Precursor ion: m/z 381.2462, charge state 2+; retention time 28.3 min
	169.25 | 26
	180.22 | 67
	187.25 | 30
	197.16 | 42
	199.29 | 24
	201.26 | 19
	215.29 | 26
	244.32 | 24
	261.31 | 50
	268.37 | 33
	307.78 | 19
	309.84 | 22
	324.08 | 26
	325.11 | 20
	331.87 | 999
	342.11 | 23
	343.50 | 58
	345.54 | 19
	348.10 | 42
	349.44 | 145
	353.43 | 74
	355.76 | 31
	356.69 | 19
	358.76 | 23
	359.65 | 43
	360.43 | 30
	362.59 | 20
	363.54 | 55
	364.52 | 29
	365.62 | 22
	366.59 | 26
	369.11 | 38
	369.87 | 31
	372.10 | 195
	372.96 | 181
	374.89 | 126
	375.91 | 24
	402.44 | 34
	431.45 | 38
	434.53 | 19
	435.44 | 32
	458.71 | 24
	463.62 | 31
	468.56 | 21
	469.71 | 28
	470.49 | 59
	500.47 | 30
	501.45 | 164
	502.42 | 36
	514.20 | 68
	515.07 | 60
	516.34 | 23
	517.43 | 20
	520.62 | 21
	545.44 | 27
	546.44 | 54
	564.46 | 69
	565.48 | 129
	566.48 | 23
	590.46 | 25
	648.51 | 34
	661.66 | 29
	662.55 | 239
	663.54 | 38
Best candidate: VPADLLK[Label:13C(6)] [0.75]; or anything else [0.25]
Neutral mass: 760.478 Da
Ions assigned: a2 (169.25); b2 (197.16); b3 (268.37); y6++ (331.87); precursor-H2O++ (372.10); y5 (565.48); y5 M+1 (566.48); y6 (662.55); y6 M+1 (663.54)

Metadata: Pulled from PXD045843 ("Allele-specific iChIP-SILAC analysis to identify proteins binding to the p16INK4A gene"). Origin (species): Homo sapiens. The digest was prepared with trypsin. Spectra were acquired by CID fragmentation; the instrument was LTQ Orbitrap Velos. The fragment scans are low resolution (about ±0.5 m/z).